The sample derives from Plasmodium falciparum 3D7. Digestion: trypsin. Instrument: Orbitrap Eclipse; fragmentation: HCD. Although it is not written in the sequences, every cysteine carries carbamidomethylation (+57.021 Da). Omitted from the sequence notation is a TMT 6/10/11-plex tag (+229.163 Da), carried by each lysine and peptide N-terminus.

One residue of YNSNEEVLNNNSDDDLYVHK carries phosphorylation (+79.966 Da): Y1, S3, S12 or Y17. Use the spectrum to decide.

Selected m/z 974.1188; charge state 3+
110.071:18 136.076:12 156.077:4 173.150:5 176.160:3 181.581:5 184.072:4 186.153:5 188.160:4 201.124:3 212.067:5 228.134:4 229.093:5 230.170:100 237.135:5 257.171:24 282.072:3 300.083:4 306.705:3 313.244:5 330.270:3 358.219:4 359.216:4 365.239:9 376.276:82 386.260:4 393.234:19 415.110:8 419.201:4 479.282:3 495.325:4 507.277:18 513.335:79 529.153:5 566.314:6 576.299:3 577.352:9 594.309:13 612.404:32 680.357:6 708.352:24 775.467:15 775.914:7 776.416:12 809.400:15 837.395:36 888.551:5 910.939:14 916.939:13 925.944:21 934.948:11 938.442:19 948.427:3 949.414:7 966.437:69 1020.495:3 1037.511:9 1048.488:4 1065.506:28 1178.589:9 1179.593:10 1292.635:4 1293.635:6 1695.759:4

The modification must be on S12, not on Y17, to fit y4 at 775.467 and y5 at 888.551. S12 accounts for b5 at 837.395, b6 at 966.437 and b7 at 1065.506, which S3 cannot do. Localization to S12 is in line with b5 at 837.395, b6 at 966.437 and b7 at 1065.506; localization to Y1 is not. The modification lies on S12, hence YNSNEEVLNNNS[Phospho]DDDLYVHK.

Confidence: 99%
Identified fragments:
m/z 230.170: intact tag
m/z 376.276: y1
m/z 513.335: y2
m/z 966.437: b6
m/z 837.395: b5
m/z 612.404: y3
m/z 1065.506: b7
m/z 257.171: y2 2+
m/z 708.352: b4
m/z 938.442: a6
m/z 393.234: b1
m/z 507.277: b2
m/z 110.071: H immonium
m/z 809.400: a5
m/z 775.467: y4
m/z 594.309: b3
m/z 136.076: Y immonium
m/z 1179.593: b8 13C
m/z 1037.511: a7
m/z 1178.589: b8
m/z 365.239: a1
m/z 949.414: b6-NH3
m/z 566.314: a3
m/z 680.357: a4
m/z 888.551: y5
m/z 237.135: int. VH
m/z 229.093: int. NN
m/z 1048.488: b7-NH3
m/z 228.134: int. LN
m/z 495.325: y2-H2O
m/z 1292.635: b9
m/z 479.282: a2
m/z 306.705: y3 2+
m/z 948.427: b6-H2O
m/z 576.299: b3-H2O